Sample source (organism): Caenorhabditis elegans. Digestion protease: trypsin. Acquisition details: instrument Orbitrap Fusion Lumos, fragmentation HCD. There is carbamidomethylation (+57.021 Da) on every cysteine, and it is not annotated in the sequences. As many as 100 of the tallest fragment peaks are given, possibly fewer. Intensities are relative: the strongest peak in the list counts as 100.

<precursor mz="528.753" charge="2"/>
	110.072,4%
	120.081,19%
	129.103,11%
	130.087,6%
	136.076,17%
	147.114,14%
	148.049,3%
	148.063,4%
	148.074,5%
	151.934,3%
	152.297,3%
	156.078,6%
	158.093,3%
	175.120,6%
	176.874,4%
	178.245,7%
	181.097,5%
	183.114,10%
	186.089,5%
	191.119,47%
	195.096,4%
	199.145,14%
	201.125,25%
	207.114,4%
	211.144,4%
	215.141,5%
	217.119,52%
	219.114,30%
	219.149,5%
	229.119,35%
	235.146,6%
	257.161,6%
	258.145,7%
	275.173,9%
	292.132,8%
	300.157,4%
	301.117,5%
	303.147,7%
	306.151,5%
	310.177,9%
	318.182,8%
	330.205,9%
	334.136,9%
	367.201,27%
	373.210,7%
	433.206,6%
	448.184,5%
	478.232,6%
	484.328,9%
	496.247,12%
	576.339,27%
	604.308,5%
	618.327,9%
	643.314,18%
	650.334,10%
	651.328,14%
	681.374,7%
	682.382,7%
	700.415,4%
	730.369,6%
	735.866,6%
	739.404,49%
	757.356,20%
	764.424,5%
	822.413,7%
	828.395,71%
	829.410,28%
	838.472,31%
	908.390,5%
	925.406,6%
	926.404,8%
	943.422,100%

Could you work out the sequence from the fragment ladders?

The uncharged mass of the precursor at m/z 528.753 (2+) is 1055.491 Da.

y ladder as read from the C-terminus, with water plus a proton (19.018) as the base:
y1 147.114: +128.096 = K
y2 310.177: +163.063 = Y
y3 367.201: +57.024 = G
y4 496.247: +129.046 = E
y5 643.314: +147.067 = F
y6 757.356: +114.042 = N
y7 828.395: +71.039 = A
y8 943.422: +115.027 = D
How far from the last y ion to MH+? 113.08 = L/I

From the N-terminus, the b series, with one proton (1.007) as its origin:
b2 229.119: +228.112 = a gap that fits D + L/I, or E + V, or M + P (order open)
b3 300.157: +71.038 = A

The peptide that matches is IDANFEGYK, with a calculated mass of 1055.492 Da. Telling L from I takes more than these masses.

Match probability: 99%
Peaks accounted for:
- 147.114: y1
- 310.177: y2
- 367.201: y3
- 496.247: y4
- 643.314: y5
- 757.356: y6
- 828.395: y7
- 943.422: y8
- 229.119: b2
- 300.157: b3
- 129.103: y1-H2O
- 130.087: y1-NH3
- 478.232: y4-H2O
- 925.406: y8-H2O
- 201.125: a2
- 158.093: int AN-CO
- 186.089: int AN
- 301.117: int DAN
- 448.184: int DANF
- 120.081: imm(F)
- 136.076: imm(Y)
Likely co-fragmented peptide: AFVYSTIQK, 2+, precursor 528.79. Ions: b2 219.114, y2 275.173, b3 318.182, y5 576.339, y6 739.404, y7 838.472